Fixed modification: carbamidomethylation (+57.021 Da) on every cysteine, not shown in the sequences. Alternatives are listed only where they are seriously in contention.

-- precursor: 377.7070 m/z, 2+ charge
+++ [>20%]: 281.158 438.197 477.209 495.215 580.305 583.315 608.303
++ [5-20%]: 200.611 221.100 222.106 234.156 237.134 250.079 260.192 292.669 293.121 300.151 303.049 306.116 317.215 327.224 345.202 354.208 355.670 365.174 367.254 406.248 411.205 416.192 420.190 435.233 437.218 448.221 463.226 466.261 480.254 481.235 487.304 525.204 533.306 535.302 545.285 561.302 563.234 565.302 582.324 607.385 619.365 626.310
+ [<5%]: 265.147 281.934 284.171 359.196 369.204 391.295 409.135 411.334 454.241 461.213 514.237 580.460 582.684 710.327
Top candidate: EPPNGLK - about even, 55%
Identified fragments:
  495.215 b5
  580.305 a6
  477.209 b5-H2O
  438.197 b4
  608.303 b6
  420.190 b4-H2O
  260.192 y2
  317.215 y3

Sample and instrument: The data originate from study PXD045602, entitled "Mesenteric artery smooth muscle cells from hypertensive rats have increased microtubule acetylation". Taxon: Rattus norvegicus. The sample: material: mesenteric artery; extract: anti-acetylated tubulin immunoprecipitation, trypsin and Glu-C digest. Cleaved with trypsin. These spectra were measured on timsTOF Pro. Fragment peaks have been charge-reduced to 1+ wherever their charge could be determined.